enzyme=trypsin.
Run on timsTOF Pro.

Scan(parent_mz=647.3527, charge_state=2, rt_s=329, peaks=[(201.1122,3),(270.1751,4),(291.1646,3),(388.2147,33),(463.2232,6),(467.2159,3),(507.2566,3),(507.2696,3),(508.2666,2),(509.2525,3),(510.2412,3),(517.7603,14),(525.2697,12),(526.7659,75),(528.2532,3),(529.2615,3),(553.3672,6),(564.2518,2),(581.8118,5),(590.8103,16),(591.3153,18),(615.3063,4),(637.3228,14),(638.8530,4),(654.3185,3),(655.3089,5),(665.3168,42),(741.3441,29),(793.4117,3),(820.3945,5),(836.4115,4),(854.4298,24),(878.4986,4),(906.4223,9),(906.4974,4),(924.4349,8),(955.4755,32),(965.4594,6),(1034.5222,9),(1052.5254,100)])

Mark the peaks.
291.16 is y3 +GSK | 388.21 is y4 +P | 525.27 is y5 +H | 654.32 is y6 +E | 741.34 is y7 +S | 854.43 is y8 +I | 955.48 is y9 +T | 1052.53 is y10 +P | 526.77 is y10²⁺ | 590.81 is y11²⁺ +K | 553.37 is b5 | 906.50 is b8 +SEH | 507.27 is y5-H2O | 836.41 is y8-H2O | 1034.52 is y10-H2O | 517.76 is y10-H2O²⁺ | 581.81 is y11-H2O²⁺ | 878.50 is a8 | 665.32 is PTISEH internal | 591.32 is y11²⁺ iso1

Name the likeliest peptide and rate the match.
IKPTISEHPGSK
Confidence: 99%

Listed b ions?
b5 and b8.

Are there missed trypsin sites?
Zero missed sites.

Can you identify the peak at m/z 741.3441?
You are looking at y7 at m/z 741.3441, which corresponds to the last 7 residues (SEHPGSK), charge 1+.